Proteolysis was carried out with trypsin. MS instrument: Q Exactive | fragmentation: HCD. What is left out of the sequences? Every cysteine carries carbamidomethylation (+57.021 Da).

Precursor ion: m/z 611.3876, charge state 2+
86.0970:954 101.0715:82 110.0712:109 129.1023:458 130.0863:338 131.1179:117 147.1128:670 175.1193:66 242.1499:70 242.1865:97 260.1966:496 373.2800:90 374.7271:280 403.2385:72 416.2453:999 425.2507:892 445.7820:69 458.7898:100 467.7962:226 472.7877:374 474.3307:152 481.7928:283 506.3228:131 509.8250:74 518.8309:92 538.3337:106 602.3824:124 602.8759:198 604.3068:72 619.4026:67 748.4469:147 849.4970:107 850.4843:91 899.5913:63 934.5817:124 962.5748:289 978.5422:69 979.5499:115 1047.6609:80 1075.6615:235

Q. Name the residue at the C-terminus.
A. Lysine, i.e. K.

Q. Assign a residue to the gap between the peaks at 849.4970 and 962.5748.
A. Subtraction gives 113.0778, which matches the residue mass of leucine or isoleucine (L/I) (113.0841).

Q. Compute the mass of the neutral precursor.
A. Computed: 1220.761 Da. Method: (m/z − 1.00728) × 2.

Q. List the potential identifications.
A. RVIHLETLLK (confident)

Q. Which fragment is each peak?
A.
| m/z | ion |
|---|---|
| 416.2453 | b7-H2O(2+) |
| 86.0970 | Imm-L/I |
| 425.2507 | b7(2+) |
| 147.1128 | y1 |
| 260.1966 | y2 |
| 129.1023 | y1-H2O |
| 472.7877 | b8-H2O(2+) |
| 130.0863 | y1-NH3 |
| 962.5748 | b8 |
| 481.7928 | b8(2+) |
| 374.7271 | b6(2+) |
| 1075.6615 | b9 |
| 602.8759 | parent-NH3(2+) |
| 474.3307 | y4 |
| 748.4469 | b6 |
| 506.3228 | b4 |
| 602.3824 | parent-H2O(2+) |
| 934.5817 | a8 |
| 110.0712 | Imm-H |
| 849.4970 | b7 |
| 538.3337 | b9(2+) |
| 242.1865 | y2-H2O |
| 373.2800 | y3 |
| 1047.6609 | y9-H2O |
| 619.4026 | b5 |